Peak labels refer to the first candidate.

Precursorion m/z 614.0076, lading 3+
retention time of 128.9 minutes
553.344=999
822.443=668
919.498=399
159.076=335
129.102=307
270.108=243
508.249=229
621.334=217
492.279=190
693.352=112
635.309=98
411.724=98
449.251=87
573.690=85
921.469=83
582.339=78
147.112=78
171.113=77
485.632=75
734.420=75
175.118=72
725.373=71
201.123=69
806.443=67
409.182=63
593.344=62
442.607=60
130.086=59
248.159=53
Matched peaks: y1 175.118, int PGD 270.108, b4 409.182, y8 2+ 411.724, b5 508.249, y5 553.344, b6 621.334, b7 734.420, y8 822.443, b9 919.498
Candidates, best first:
  DGVHVLLQGVPGDPLPAR | probable, 90%
Molecular formula: C82H134N24O24 | Share of listed intensity explained: 60% | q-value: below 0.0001 | Order not shown by the fragments: D1-H4, Q8-G9, P11-D13, P14-A17

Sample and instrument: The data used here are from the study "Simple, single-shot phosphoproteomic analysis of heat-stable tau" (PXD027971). The study's record names Macaca mulatta and Rattus norvegicus. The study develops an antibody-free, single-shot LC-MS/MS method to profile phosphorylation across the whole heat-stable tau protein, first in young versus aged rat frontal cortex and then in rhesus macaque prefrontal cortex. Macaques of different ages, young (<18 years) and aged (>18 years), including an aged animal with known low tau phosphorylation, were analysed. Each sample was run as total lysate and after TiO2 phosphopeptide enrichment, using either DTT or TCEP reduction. Sample details: material: dorsolateral prefrontal cortex; time: 28.6 years of age; age group: aged; extract: heat-stable fraction, total lysate (unenriched). Cleavage enzyme: trypsin. These spectra were measured on Q Exactive.